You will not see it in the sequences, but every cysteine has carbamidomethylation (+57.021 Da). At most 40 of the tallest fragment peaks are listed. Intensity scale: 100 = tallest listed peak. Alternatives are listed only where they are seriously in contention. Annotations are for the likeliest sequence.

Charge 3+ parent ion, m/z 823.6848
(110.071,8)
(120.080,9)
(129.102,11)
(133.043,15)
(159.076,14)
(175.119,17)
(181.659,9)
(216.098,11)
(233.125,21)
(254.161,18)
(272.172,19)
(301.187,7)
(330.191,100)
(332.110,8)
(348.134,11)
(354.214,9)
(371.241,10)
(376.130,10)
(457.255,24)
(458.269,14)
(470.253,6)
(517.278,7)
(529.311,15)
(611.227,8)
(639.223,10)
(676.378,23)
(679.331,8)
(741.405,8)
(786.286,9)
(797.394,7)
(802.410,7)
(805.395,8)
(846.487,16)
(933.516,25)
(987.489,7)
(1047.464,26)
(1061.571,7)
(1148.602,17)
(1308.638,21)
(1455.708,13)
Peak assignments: 175.119 [y1 +R], 371.241 [y3 +PV], 458.269 [y4 +S], 529.311 [y5 +A], 676.378 [y6 +F], 846.487 [y8 +GL], 933.516 [y9 +S], 1061.571 [y10 +Q], 1148.602 [y11 +S], 1308.638 [y12 +C], 1455.708 [y13 +F], 1047.464 [y18++], 159.076 [b2 +TG], 216.098 [b3 +G], 376.130 [b4 +C], 354.214 [y3-NH3], 348.134 [a4], 639.223 [int(PEDCH)], 786.286 [int(PEDCHF)], 110.071 [imm H], 120.080 [imm F], 133.043 [imm C(cam)]
Hits:
- TGGCPEDCHFCSQSGLFASPVR (confident)
Modified residues: only the fixed ones
Elemental formula: C102H153N31O35S3
Matched intensity: 52%
Bond coverage: 14 of 21
Measured neutral mass: 2468.033 Da
Stretches of unproven order: T1-G2, P5-H9, G15-L16, P20-V21

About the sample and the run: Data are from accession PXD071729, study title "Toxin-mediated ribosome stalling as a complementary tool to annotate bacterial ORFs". Sample from Mycobacterium tuberculosis H37Rv. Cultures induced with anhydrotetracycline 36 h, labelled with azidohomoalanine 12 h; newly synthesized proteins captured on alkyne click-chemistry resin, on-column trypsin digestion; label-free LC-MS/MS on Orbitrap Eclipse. Digestion was done with trypsin. What were the spectra measured on? Orbitrap Eclipse.